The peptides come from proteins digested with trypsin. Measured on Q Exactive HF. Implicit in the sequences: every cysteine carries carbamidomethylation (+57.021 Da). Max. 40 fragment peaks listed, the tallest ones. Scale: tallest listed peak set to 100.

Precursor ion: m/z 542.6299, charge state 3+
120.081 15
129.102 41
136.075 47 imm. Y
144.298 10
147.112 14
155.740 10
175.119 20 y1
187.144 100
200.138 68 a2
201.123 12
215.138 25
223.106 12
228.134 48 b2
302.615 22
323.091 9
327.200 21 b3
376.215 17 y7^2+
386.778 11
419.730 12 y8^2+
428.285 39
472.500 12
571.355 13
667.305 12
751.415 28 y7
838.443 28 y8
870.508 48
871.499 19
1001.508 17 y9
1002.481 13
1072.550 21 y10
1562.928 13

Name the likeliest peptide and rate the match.
NIVVQAYSPLAHGTR
Reliability: 0.99

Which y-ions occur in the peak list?
y1, y7, y8, y9 and y10.